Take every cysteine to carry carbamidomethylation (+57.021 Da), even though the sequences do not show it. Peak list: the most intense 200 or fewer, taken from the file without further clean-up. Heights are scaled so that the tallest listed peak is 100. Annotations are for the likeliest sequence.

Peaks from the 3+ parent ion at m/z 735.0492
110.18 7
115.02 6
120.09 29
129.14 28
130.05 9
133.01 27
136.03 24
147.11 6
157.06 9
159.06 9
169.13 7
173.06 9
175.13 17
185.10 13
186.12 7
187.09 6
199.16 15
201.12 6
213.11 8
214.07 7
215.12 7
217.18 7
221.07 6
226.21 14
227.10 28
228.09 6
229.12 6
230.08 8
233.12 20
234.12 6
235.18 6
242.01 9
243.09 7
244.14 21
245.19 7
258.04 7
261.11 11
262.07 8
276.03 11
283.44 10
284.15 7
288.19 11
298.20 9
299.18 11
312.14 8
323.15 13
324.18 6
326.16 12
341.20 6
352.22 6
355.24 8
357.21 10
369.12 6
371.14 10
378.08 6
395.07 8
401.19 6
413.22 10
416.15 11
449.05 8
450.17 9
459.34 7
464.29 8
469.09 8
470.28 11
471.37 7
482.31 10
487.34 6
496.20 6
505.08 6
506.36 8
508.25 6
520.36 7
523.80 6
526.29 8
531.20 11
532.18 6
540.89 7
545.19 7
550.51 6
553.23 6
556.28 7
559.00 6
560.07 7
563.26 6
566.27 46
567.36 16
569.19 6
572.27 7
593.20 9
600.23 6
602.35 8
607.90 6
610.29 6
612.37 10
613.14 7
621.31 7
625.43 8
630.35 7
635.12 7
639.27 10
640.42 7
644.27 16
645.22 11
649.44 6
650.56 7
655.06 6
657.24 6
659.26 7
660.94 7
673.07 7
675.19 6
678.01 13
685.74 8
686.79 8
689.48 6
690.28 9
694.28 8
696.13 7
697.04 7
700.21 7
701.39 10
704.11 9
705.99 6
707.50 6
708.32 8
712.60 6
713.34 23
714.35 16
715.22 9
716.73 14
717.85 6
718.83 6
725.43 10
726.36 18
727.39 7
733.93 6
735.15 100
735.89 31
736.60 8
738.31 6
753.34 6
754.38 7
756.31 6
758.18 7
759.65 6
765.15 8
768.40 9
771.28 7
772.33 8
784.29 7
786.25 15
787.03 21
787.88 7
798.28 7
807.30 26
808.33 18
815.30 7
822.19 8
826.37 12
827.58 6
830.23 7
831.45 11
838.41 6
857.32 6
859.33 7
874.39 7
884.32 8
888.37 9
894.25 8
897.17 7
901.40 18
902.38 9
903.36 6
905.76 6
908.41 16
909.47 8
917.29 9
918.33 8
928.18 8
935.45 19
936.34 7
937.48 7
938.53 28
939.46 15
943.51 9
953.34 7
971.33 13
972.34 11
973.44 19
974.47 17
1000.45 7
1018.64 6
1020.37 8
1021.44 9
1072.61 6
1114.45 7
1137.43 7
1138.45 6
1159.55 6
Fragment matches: 110.18 Imm-H, 120.09 Imm-F, 136.03 Imm-Y, 175.13 y1, 233.12 a2, 261.11 b2, 288.19 y2, 416.15 y3, 531.20 y4, 644.27 y5, 657.24 b5, 716.73 y12++, 771.28 b7, 807.30 y6, 884.32 b8, 935.45 y7, 936.34 y7 M+1
Candidate sequences:
  IFCVHGGLSPSIQYLDQIR [99%]
Molecular formula: C99H155N27O28S; Mass error: +0.1 ppm; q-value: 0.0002; Source protein: Serine/threonine-protein phosphatase 4 catalytic subunit (Pp4-19C, O76932); Position in protein: 160-178; Protein's organism: Drosophila melanogaster; Stretches of unproven order: I1-F2, C3-H5, S9-I12

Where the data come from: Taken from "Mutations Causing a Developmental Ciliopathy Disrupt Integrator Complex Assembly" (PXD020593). Species listed for the study: Drosophila melanogaster and Homo sapiens. The protease used was trypsin. The instrument was Orbitrap Fusion. Fragment tolerance: 0.5 m/z.